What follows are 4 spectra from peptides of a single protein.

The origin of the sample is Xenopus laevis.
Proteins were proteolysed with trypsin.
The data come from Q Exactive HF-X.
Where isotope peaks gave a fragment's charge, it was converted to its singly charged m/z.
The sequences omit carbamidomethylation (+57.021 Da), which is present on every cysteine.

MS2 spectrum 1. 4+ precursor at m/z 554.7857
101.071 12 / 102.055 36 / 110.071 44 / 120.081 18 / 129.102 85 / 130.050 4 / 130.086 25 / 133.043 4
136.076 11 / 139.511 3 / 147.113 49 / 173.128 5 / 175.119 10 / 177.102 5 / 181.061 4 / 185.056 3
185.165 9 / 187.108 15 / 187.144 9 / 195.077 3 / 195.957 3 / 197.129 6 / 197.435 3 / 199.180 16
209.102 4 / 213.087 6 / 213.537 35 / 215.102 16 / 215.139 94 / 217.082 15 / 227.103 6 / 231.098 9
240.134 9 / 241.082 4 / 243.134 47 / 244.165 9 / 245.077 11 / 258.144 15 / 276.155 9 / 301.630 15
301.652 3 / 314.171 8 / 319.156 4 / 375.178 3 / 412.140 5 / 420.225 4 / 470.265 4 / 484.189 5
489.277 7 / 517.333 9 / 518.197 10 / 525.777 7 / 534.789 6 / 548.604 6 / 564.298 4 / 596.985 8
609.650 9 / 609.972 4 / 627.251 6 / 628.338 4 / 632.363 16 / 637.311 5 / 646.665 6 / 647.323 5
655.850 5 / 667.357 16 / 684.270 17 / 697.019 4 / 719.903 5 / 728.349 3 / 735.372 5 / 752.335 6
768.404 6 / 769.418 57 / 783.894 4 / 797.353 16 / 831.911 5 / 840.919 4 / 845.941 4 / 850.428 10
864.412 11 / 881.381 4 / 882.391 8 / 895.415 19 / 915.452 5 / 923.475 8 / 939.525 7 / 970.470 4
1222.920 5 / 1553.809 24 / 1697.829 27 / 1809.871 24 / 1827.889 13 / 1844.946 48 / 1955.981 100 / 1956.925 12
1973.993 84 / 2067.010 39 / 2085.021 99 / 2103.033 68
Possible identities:
* LEEGPHDKLEEGLHDKLEK: confident
Peak labels: y1 (147.113) | y2 (276.155) | y4 (517.333) | y5 (632.363) | y6 (769.418) | y8 (939.525) | y8++ (470.265) | y9++ (534.789) | y11++ (655.850) | y12++ (719.903) | y13 (1553.809) | y14++ (845.941) | y14+++ (564.298) | y16 (1844.946) | y17 (1973.993) | y18 (2103.033) | b2 (243.134) | b16 (1827.889) | b16+++ (609.972) | y1-H2O (129.102) | y1-NH3 (130.086) | y2-H2O (258.144) | y9-H2O++ (525.777) | y13-H2O++ (768.404) | y17-H2O (1955.981) | y18-H2O (2085.021) | b16-H2O (1809.871) | a2 (215.139) | immonium E (102.055) | immonium H (110.071)

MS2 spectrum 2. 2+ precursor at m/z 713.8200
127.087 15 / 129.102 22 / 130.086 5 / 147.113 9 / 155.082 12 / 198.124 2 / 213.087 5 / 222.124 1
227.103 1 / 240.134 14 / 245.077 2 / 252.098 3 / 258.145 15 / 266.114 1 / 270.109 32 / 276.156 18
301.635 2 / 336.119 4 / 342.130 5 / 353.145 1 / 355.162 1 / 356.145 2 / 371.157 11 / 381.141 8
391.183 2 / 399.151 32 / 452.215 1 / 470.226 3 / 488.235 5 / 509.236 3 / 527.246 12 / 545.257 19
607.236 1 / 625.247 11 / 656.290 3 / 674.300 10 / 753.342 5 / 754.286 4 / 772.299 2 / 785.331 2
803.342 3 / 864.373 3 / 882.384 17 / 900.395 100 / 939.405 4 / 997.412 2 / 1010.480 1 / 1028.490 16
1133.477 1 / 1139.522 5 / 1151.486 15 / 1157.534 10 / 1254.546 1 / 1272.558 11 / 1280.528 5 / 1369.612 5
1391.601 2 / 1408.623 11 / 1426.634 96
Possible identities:
* GPDEKPEEGPDEK: confident
Peak labels: y1 (147.113) | y2 (276.156) | y3 (391.183) | y4 (488.235) | y5 (545.257) | y6 (674.300) | y7 (803.342) | y8 (900.395) | y9 (1028.490) | y10 (1157.534) | y11 (1272.558) | y12 (1369.612) | b2 (155.082) | b3 (270.109) | b4 (399.151) | b5 (527.246) | b7 (753.342) | b8 (882.384) | b9 (939.405) | b11 (1151.486) | b12 (1280.528) | y1-H2O (129.102) | y1-NH3 (130.086) | y2-H2O (258.145) | y4-H2O (470.226) | y6-H2O (656.290) | y7-H2O (785.331) | y9-H2O (1010.480) | y10-H2O (1139.522) | y11-H2O (1254.546) | b3-H2O (252.098) | b4-H2O (381.141) | b5-H2O (509.236) | b8-H2O (864.373) | b11-H2O (1133.477) | a2 (127.087) | a4 (371.157) | precursor (1426.634) | PD internal (213.087) | PE internal (227.103) | DE internal (245.077) | PDE internal (342.130) | PEE internal (356.145) | PEEGPD internal (625.247)

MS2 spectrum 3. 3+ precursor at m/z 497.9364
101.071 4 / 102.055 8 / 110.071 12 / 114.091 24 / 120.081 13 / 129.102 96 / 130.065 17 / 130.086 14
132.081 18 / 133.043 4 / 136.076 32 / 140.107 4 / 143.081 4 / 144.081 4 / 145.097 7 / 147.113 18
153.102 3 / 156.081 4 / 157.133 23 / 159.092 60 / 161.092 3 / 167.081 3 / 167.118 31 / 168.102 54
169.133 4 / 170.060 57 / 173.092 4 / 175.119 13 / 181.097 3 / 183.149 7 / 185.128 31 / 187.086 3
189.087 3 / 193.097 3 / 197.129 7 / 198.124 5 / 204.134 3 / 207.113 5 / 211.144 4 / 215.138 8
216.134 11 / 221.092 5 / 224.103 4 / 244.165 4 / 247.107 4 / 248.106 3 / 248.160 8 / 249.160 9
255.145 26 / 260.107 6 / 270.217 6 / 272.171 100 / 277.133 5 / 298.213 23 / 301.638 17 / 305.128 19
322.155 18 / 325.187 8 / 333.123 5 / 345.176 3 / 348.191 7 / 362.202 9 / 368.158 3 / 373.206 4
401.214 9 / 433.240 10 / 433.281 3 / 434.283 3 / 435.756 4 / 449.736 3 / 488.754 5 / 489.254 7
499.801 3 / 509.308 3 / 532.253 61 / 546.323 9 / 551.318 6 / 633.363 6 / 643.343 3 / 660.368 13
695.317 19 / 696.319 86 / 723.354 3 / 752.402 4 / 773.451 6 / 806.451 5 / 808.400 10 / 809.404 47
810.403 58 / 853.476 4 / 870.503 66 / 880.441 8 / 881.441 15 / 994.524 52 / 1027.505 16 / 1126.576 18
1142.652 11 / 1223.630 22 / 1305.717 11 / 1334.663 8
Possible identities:
* WYGSKPLNLANTK: confident
Peak labels: y1 (147.113) | y2 (248.160) | y3 (362.202) | y4 (433.240) | y5 (546.323) | y6 (660.368) | y7 (773.451) | y8 (870.503) | y8++ (435.756) | y9++ (499.801) | y11 (1142.652) | y12 (1305.717) | y1-H2O (129.102) | y1-NH3 (130.086) | y3-NH3 (345.176) | y3-NH3++ (173.092) | y6-NH3 (643.343) | y8-NH3 (853.476) | a2 (322.155) | immonium Y (136.076) | immonium W (159.092)

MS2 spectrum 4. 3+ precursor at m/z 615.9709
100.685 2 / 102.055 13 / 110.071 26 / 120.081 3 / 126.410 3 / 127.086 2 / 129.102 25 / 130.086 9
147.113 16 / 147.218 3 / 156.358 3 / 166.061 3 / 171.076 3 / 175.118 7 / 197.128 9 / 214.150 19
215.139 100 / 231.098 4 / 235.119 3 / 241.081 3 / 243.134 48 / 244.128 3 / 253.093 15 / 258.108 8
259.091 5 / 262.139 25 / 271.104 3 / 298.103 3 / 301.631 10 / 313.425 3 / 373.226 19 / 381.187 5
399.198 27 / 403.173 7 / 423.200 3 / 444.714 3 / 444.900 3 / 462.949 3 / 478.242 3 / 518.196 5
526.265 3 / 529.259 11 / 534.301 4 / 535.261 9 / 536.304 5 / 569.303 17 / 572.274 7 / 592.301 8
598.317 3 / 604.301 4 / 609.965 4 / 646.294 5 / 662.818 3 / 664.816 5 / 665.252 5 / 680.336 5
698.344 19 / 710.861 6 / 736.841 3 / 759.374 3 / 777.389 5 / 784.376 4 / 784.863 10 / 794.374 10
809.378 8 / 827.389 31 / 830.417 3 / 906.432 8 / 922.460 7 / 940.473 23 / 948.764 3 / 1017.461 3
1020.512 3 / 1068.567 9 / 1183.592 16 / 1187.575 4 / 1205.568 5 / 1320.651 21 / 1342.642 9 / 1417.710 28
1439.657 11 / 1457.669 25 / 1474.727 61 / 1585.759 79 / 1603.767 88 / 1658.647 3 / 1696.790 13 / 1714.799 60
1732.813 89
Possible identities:
* LEEGPHDKLEEGLHDK: confident
Peak labels: y1 (147.113) | y2 (262.139) | y3 (399.198) | y5 (569.303) | y6 (698.344) | y7 (827.389) | y8 (940.473) | y9 (1068.567) | y10 (1183.592) | y10++ (592.301) | y11 (1320.651) | y12 (1417.710) | y13 (1474.727) | y14 (1603.767) | y14+++ (535.261) | y15 (1732.813) | b2 (243.134) | b8 (906.432) | y1-H2O (129.102) | y1-NH3 (130.086) | y2-H2O (244.128) | y3-H2O (381.187) | y6-H2O (680.336) | y7-H2O (809.378) | y8-H2O (922.460) | y14-H2O (1585.759) | y15-H2O (1714.799) | b8-H2O++ (444.714) | b14-NH3++ (784.376) | a2 (215.139) | precursor-H2O+++ (609.965) | EE-CO internal (231.098) | PH internal (235.119) | EE-H2O internal (241.081) | HD internal (253.093) | EE internal (259.091) | GLHD internal (423.200) | PHDK internal (478.242) | immonium E (102.055) | immonium H (110.071)

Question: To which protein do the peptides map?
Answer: MGC86518 protein (serpinf2.S, Q66IN0).

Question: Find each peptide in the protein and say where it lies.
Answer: GPDEKPEEGPDEK (104-116), LEEGPHDKLEEGLHDK (237-252), LEEGPHDKLEEGLHDKLEK (237-255), WYGSKPLNLANTK (432-444).

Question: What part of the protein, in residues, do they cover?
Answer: Coverage 6% (45/705 residues).